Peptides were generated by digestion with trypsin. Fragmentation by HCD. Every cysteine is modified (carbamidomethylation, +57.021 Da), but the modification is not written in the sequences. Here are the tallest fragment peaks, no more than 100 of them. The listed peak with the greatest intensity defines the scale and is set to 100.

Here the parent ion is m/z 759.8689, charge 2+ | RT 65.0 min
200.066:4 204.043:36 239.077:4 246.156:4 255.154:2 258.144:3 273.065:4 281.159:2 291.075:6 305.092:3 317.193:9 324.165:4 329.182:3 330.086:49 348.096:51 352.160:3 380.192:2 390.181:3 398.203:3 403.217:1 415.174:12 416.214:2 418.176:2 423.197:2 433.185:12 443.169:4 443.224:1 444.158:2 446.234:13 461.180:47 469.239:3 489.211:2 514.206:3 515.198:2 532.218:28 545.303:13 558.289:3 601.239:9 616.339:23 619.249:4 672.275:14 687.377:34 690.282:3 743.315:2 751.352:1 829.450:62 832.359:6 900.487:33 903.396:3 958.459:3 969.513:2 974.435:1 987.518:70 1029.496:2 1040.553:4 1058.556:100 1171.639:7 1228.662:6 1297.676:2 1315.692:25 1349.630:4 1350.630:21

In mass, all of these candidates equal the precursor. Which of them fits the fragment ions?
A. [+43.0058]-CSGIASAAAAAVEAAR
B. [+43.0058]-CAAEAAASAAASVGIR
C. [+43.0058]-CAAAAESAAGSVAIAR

A, i.e. [+43.0058]-CSGIASAAAAAVEAAR. Matched b and y ions per candidate: 23 for A, 2 for B and 3 for C.

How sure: 0.99
Labelled peaks: y(12) at 1058.556, y(11) at 987.518, y(9) at 829.450, b(3) at 348.096, b(3)-18 at 330.086, b(4) at 461.180, b(1) at 204.043, y(7) at 687.377, y(10) at 900.487, b(5) at 532.218, y(15) at 1315.692, y(6) at 616.339, b(7)-18 at 672.275, y(5) at 545.303, y(4) at 446.234, a(4) at 433.185, b(6)-18 at 601.239, y(3) at 317.193, y(13) at 1171.639, b(2) at 291.075, y(14) at 1228.662, b(9) at 832.359, y(12)-18 at 1040.553, b(4)-18 at 443.169, y(2) at 246.156, b(6) at 619.249, b(2)-18 at 273.065, b(7) at 690.282, internal SGIA at 329.182, b(10) at 903.396, b(5)-18 at 514.206, internal SGI at 258.144, y(15)-18 at 1297.676, y(11)-18 at 969.513, b(8)-18 at 743.315, p-17^2+ at 751.352, b(11) at 974.435